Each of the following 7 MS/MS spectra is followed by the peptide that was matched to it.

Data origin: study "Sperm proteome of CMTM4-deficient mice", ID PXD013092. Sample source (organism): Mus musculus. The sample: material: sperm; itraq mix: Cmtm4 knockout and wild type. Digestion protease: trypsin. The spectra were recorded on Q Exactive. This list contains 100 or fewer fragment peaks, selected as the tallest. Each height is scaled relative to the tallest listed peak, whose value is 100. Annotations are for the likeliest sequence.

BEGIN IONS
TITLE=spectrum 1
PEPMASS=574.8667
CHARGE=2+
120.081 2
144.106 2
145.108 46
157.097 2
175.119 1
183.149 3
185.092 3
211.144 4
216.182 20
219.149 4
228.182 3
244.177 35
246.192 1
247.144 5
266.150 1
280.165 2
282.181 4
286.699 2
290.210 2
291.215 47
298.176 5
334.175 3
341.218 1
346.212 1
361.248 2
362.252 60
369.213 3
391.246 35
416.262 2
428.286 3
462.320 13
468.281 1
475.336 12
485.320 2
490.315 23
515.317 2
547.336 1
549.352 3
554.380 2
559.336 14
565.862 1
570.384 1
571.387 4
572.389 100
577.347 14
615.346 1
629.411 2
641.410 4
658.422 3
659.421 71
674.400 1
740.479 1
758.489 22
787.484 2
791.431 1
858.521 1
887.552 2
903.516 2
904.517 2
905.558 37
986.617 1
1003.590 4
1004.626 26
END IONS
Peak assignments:
| m/z | ion |
|---|---|
| 291.215 | y1 |
| 362.252 | y2 |
| 475.336 | y3 |
| 572.389 | y4 |
| 286.699 | y4^2 |
| 659.421 | y5 |
| 758.489 | y6 |
| 905.558 | y7 |
| 244.177 | b1 |
| 391.246 | b2 |
| 490.315 | b3 |
| 577.347 | b4 |
| 674.400 | b5 |
| 787.484 | b6 |
| 858.521 | b7 |
| 554.380 | y4-H2O |
| 641.410 | y5-H2O |
| 740.479 | y6-H2O |
| 887.552 | y7-H2O |
| 559.336 | b4-H2O |
| 216.182 | a1 |
| 462.320 | a3 |
| 549.352 | a4 |
| 565.862 | parent-H2O^2 |
| 157.097 | int SP-CO |
| 183.149 | int PL-CO |
| 185.092 | int SP |
| 211.144 | int PL |
| 219.149 | int FV-CO |
| 247.144 | int FV |
| 280.165 | int SPL-H2O |
| 282.181 | int PLA |
| 298.176 | int SPL |
| 334.175 | int FVS |
| 369.213 | int SPLA |
| 120.081 | F immonium |
| 145.108 | cleaved tag |
Interpretation: (itraq4)-VFVSPLAK(itraq4)
Confidence: secure
Order taken from the database: none

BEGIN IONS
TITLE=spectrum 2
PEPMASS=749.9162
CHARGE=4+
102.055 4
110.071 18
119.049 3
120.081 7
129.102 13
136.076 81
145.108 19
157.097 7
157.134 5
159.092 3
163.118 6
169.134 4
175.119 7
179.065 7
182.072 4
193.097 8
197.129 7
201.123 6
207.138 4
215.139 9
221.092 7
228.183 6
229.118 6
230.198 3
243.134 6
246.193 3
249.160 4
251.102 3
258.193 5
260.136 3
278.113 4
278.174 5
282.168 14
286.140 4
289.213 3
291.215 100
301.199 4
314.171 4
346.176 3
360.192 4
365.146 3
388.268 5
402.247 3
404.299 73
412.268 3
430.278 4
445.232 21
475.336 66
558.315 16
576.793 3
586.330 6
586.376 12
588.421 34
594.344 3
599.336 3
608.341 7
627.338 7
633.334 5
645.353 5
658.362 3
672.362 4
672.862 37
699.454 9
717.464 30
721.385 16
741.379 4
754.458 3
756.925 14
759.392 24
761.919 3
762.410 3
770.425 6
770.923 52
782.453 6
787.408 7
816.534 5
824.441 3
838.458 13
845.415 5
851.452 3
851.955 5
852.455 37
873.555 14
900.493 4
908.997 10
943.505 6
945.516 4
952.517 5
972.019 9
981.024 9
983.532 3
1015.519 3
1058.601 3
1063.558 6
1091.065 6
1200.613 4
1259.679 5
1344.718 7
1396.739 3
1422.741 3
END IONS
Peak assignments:
| m/z | ion |
|---|---|
| 291.215 | y1 |
| 404.299 | y2 |
| 475.336 | y3 |
| 588.421 | y4 |
| 717.464 | y5 |
| 816.534 | y6 |
| 873.555 | y7 |
| 282.168 | b1 |
| 445.232 | b2 |
| 558.315 | b3 |
| 645.353 | b4 |
| 759.392 | b5 |
| 608.341 | b8^2 |
| 1344.718 | b9 |
| 672.862 | b9^2 |
| 721.385 | b10^2 |
| 770.923 | b11^2 |
| 852.455 | b12^2 |
| 908.997 | b13^2 |
| 952.517 | b14^2 |
| 981.024 | b15^2 |
| 1091.065 | b17^2 |
| 699.454 | y5-H2O |
| 627.338 | b4-H2O |
| 314.171 | b4-H2O^2 |
| 741.379 | b5-H2O |
| 599.336 | b8-H2O^2 |
| 761.919 | b11-H2O^2 |
| 762.410 | b11-NH3^2 |
| 943.505 | b14-H2O^2 |
| 972.019 | b15-H2O^2 |
| 129.102 | int GV-CO |
| 157.097 | int GV |
| 169.134 | int PV-CO |
| 193.097 | int GY-CO |
| 197.129 | int PV |
| 201.123 | int IS |
| 215.139 | int EL-CO |
| 221.092 | int GY |
| 229.118 | int VE |
| 243.134 | int EL |
| 278.113 | int GYG |
| 286.140 | int GVE |
| 360.192 | int PVY |
| 365.146 | int SGYG |
| 402.247 | int K(itraq4)E |
| 586.330 | int PSK(itraq4)E |
| 782.453 | int PSK(itraq4)EPV |
| 102.055 | E immonium |
| 110.071 | H immonium |
| 136.076 | Y immonium |
| 145.108 | cleaved tag |
Interpretation: (itraq4)-HYISNPSK(itraq4)EPVYLSGYGVELAIK(itraq4)
Confidence: secure
Order taken from the database: P6-K8

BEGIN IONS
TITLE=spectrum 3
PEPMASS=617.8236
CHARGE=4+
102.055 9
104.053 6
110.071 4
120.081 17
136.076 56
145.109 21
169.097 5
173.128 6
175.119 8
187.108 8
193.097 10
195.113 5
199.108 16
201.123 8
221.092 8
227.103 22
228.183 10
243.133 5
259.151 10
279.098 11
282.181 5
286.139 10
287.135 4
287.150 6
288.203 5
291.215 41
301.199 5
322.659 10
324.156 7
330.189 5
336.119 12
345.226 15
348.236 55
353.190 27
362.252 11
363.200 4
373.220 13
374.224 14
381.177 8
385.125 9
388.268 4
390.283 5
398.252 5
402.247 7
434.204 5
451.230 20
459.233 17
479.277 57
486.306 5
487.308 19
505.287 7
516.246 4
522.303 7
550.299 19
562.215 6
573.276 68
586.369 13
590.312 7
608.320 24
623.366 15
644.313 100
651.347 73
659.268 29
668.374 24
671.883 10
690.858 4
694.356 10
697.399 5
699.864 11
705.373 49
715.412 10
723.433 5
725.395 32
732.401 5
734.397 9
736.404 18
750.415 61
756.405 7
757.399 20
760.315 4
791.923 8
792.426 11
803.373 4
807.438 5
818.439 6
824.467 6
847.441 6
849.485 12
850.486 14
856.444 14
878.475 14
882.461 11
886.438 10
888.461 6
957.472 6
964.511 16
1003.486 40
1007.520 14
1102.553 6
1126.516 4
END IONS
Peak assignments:
| m/z | ion |
|---|---|
| 291.215 | y1 |
| 348.236 | y2 |
| 479.277 | y3 |
| 608.320 | y4 |
| 705.373 | y5 |
| 353.190 | y5^2 |
| 1126.516 | y8 |
| 699.864 | y9^2 |
| 756.405 | y10^2 |
| 791.923 | y11^2 |
| 856.444 | y12^2 |
| 259.151 | b1 |
| 330.189 | b2 |
| 459.233 | b3 |
| 573.276 | b4 |
| 644.313 | b5 |
| 757.399 | b6 |
| 886.438 | b7 |
| 957.472 | b8 |
| 671.883 | b10^2 |
| 736.404 | b11^2 |
| 882.461 | b13^2 |
| 590.312 | y4-H2O |
| 690.858 | y9-H2O^2 |
| 847.441 | y12-H2O^2 |
| 199.108 | int EP-CO |
| 227.103 | int EP |
| 243.133 | int IE |
| 402.247 | int K(itraq4)E |
| 586.369 | int EALK(itraq4) |
| 694.356 | int K(itraq4)EYE |
| 102.055 | E immonium |
| 104.053 | M immonium |
| 136.076 | Y immonium |
| 145.109 | cleaved tag |
| 792.426 | y11^2 M+1 |
Interpretation: (itraq4)-NAENAIEALK(itraq4)EYEPEMGK(itraq4)
Confidence: secure
Order taken from the database: Y12-E13

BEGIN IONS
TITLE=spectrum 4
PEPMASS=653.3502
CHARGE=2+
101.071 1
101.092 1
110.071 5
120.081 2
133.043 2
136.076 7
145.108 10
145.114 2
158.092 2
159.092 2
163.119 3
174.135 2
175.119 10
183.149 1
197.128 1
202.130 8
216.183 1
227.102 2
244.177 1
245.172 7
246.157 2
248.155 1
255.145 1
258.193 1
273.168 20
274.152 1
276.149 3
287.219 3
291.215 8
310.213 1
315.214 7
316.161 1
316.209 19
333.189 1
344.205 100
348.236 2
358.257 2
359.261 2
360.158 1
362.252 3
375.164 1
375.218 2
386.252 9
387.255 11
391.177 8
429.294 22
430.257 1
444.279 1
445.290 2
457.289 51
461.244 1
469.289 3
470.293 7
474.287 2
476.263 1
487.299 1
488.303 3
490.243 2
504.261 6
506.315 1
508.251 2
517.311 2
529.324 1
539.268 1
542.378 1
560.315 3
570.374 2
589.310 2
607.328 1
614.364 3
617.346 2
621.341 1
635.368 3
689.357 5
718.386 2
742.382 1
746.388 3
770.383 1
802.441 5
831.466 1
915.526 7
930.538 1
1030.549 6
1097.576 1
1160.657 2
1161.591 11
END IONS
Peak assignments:
| m/z | ion |
|---|---|
| 175.119 | y1 |
| 529.324 | y4 |
| 689.357 | y5 |
| 802.441 | y6 |
| 915.526 | y7 |
| 1030.549 | y8 |
| 276.149 | b1 |
| 391.177 | b2 |
| 504.261 | b3 |
| 617.346 | b4 |
| 158.092 | y1-NH3 |
| 255.145 | y2-NH3 |
| 248.155 | a1 |
| 476.263 | a3 |
| 133.043 | C(cam) immonium |
| 145.108 | cleaved tag |
Interpretation: (itraq4)-MDIIC(cam)RTPR
Confidence: probable
Order taken from the database: R6-P8

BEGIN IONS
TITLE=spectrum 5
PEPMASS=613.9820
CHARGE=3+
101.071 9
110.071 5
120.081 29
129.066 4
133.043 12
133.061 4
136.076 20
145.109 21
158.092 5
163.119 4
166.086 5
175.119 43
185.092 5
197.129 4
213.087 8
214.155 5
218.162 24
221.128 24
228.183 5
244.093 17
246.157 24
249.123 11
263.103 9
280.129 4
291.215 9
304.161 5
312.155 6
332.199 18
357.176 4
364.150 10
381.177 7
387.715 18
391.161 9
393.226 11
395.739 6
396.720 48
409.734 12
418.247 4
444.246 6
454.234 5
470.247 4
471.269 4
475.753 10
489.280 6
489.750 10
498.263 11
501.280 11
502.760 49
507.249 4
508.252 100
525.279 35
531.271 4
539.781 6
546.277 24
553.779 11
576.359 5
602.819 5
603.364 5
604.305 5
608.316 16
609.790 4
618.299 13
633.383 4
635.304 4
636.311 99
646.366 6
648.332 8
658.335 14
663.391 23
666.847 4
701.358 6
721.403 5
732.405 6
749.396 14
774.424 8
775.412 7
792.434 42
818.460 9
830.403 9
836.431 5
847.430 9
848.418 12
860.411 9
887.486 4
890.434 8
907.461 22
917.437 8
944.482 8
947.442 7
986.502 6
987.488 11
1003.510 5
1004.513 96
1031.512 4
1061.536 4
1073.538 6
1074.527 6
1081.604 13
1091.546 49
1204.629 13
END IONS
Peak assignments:
| m/z | ion |
|---|---|
| 175.119 | y1 |
| 304.161 | y2 |
| 576.359 | y3 |
| 663.391 | y4 |
| 332.199 | y4^2 |
| 792.434 | y5 |
| 396.720 | y5^2 |
| 907.461 | y6 |
| 454.234 | y6^2 |
| 1004.513 | y7 |
| 502.760 | y7^2 |
| 1091.546 | y8 |
| 546.277 | y8^2 |
| 1204.629 | y9 |
| 602.819 | y9^2 |
| 666.847 | y10^2 |
| 246.157 | b1 |
| 393.226 | b2 |
| 508.252 | b3 |
| 636.311 | b4 |
| 749.396 | b5 |
| 836.431 | b6 |
| 158.092 | y1-NH3 |
| 646.366 | y4-NH3 |
| 774.424 | y5-H2O |
| 775.412 | y5-NH3 |
| 387.715 | y5-H2O^2 |
| 890.434 | y6-NH3 |
| 986.502 | y7-H2O |
| 987.488 | y7-NH3 |
| 1073.538 | y8-H2O |
| 1074.527 | y8-NH3 |
| 658.335 | y10-NH3^2 |
| 618.299 | b4-H2O |
| 218.162 | a1 |
| 608.316 | a4 |
| 721.403 | a5 |
| 185.092 | int SP |
| 213.087 | int PD |
| 244.093 | int DQ |
| 263.103 | int FD |
| 357.176 | int DQL |
| 391.161 | int FDQ |
| 471.269 | int ESK(itraq4)-H2O |
| 489.280 | int ESK(itraq4) |
| 604.305 | int DESK(itraq4) |
| 701.358 | int PDESK(itraq4) |
| 830.403 | int PDESK(itraq4)E |
| 101.071 | Q immonium |
| 120.081 | F immonium |
| 145.109 | cleaved tag |
Interpretation: (itraq4)-TFDQLSPDESK(itraq4)ER
Confidence: secure
Order taken from the database: none

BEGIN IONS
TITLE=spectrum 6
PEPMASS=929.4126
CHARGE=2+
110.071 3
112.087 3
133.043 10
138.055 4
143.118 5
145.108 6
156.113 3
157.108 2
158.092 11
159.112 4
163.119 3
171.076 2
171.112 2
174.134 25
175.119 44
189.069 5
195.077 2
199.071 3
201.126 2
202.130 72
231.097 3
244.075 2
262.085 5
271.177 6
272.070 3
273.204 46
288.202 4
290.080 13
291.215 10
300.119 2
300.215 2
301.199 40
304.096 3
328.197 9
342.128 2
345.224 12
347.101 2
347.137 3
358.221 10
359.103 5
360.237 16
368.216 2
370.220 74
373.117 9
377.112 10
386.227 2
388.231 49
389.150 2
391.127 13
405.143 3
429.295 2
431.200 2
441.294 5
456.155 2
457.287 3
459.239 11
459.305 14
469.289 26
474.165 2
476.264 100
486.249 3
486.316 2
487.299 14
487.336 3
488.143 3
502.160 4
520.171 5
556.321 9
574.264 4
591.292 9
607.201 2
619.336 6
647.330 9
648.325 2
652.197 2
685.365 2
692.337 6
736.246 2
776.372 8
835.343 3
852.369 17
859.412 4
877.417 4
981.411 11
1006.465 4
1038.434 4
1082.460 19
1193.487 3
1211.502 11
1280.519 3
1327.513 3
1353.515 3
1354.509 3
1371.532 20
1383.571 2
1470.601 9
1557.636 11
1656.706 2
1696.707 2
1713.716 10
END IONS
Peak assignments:
| m/z | ion |
|---|---|
| 175.119 | y1 |
| 288.202 | y2 |
| 345.224 | y3 |
| 476.264 | y4 |
| 591.292 | y5 |
| 692.337 | y6 |
| 852.369 | y7 |
| 981.411 | y8 |
| 1082.460 | y9 |
| 1211.502 | y10 |
| 1371.532 | y11 |
| 1470.601 | y12 |
| 1557.636 | y13 |
| 1656.706 | y14 |
| 202.130 | b1 |
| 301.199 | b2 |
| 388.231 | b3 |
| 487.299 | b4 |
| 647.330 | b5 |
| 776.372 | b6 |
| 877.417 | b7 |
| 1006.465 | b8 |
| 157.108 | y1-H2O |
| 158.092 | y1-NH3 |
| 271.177 | y2-NH3 |
| 328.197 | y3-NH3 |
| 459.239 | y4-NH3 |
| 574.264 | y5-NH3 |
| 835.343 | y7-NH3 |
| 1193.487 | y10-H2O |
| 1353.515 | y11-H2O |
| 1354.509 | y11-NH3 |
| 370.220 | b3-H2O |
| 469.289 | b4-H2O |
| 859.412 | b7-H2O |
| 174.134 | a1 |
| 273.204 | a2 |
| 360.237 | a3 |
| 459.305 | a4 |
| 619.336 | a5 |
| 143.118 | int GL-CO |
| 171.112 | int GL |
| 189.069 | int MG |
| 231.097 | int ET |
| 244.075 | int C(cam)T-H2O |
| 262.085 | int C(cam)T |
| 272.070 | int C(cam)E-H2O |
| 290.080 | int C(cam)E |
| 304.096 | int DMG |
| 347.137 | int SVC(cam) |
| 359.103 | int C(cam)TD-H2O |
| 373.117 | int C(cam)ET-H2O |
| 377.112 | int C(cam)TD |
| 389.150 | int VC(cam)E |
| 391.127 | int C(cam)ET |
| 405.143 | int TDMG |
| 520.171 | int C(cam)ETE |
| 112.087 | R-NH3 immonium |
| 133.043 | C(cam) immonium |
| 145.108 | cleaved tag |
Interpretation: (itraq4)-GVSVC(cam)ETEC(cam)TDMGLR
Confidence: secure
Order taken from the database: none

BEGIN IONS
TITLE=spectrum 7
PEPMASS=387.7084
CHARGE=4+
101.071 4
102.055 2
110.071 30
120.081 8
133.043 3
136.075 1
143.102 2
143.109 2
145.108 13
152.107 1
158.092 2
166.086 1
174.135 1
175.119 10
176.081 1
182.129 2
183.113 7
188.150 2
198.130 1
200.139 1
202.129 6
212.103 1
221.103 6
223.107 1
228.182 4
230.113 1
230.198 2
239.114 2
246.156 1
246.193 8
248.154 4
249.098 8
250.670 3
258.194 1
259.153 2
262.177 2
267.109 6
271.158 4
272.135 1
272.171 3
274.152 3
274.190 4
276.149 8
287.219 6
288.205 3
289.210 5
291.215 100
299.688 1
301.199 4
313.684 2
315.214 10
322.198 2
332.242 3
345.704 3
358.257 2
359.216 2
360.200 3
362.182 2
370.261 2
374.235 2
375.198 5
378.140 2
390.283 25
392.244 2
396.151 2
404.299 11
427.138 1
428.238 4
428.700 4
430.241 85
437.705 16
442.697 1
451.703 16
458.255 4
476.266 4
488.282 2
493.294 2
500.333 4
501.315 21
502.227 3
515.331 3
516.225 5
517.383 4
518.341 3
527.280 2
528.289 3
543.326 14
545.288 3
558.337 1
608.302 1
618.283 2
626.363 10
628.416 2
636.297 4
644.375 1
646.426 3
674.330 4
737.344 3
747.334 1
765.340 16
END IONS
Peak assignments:
| m/z | ion |
|---|---|
| 291.215 | y1 |
| 404.299 | y2 |
| 517.383 | y3 |
| 646.426 | y4 |
| 392.244 | y5^2 |
| 276.149 | b1 |
| 476.266 | b3 |
| 636.297 | b4 |
| 765.340 | b5 |
| 451.703 | b6^2 |
| 516.225 | b7^2 |
| 274.190 | y1-NH3 |
| 628.416 | y4-H2O |
| 458.255 | b3-H2O |
| 618.283 | b4-H2O |
| 747.334 | b5-H2O |
| 442.697 | b6-H2O^2 |
| 248.154 | a1 |
| 608.302 | a4 |
| 737.344 | a5 |
| 378.140 | int EHE-H2O |
| 396.151 | int EHE |
| 427.138 | int C(cam)EH |
| 102.055 | E immonium |
| 110.071 | H immonium |
| 133.043 | C(cam) immonium |
| 145.108 | cleaved tag |
Interpretation: (itraq4)-MLSC(cam)EHELLK(itraq4)
Confidence: secure
Order taken from the database: L2-S3